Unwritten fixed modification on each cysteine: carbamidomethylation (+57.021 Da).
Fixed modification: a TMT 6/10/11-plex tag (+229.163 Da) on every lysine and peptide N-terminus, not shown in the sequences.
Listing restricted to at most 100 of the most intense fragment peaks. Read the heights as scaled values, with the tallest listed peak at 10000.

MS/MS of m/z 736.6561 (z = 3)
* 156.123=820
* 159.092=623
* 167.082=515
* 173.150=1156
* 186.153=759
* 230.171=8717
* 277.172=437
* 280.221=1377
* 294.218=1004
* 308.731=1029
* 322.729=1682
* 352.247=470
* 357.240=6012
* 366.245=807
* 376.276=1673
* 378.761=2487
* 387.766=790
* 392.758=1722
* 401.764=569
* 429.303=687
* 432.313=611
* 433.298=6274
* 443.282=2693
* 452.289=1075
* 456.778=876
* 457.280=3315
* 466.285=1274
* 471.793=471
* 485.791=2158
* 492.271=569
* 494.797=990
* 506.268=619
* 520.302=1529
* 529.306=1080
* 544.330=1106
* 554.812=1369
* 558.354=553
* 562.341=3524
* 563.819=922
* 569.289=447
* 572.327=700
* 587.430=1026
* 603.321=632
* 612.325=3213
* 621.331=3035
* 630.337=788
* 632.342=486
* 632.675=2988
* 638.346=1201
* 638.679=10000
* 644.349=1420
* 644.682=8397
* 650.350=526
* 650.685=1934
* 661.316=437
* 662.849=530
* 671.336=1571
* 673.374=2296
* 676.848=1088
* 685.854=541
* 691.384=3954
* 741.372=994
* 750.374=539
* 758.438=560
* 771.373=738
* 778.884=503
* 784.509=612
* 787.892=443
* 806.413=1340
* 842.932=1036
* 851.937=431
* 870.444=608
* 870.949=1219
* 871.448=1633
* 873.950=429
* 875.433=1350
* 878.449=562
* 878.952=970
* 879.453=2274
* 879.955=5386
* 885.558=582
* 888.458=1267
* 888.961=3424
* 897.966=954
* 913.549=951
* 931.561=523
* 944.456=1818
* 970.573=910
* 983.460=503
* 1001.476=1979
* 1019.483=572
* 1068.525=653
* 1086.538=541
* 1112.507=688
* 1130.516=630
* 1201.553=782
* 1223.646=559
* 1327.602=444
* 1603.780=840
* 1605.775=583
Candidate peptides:
1) KGS[Phospho]AEGS[Phospho]S[Phospho]DEEGK (confidence 0.99)
Modifications: phosphorylation on S3, phosphorylation on S7 and phosphorylation on S8 | Monoisotopic mass: 2206.9406 Da | Explained intensity: 33% | Species: Mus musculus | Residues whose order the peaks leave open: S3-E5, G6-S8
Ion assignments: 230.171 (whole tag); 294.218 (b1^2+); 322.729 (b2^2+); 357.240 (b3-H3PO4^2+); 376.276 (y1); 392.758 (b4-H3PO4^2+); 433.298 (y2); 457.280 (b5-H3PO4^2+); 485.791 (b6-H3PO4^2+); 506.268 (b5^2+); 544.330 (y3-H2O); 562.341 (y3); 569.289 (b7-H3PO4^2+); 587.430 (b1); 673.374 (y4-H2O); 691.384 (y4); 784.509 (b4-H3PO4); 806.413 (y5); 875.433 (y6-H3PO4); 913.549 (b5-H3PO4); 970.573 (b6-H3PO4)

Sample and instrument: Source species: Mus musculus. Islet proteins digested, TMT labeled, sequential TiO2 enrichment of phosphopeptides and formerly sialylated N-linked glycopeptides; LC-MS/MS on Orbitrap Fusion Lumos and Q Exactive HF. Sample conditions: strain: C57BL/6J; material: pancreatic islets.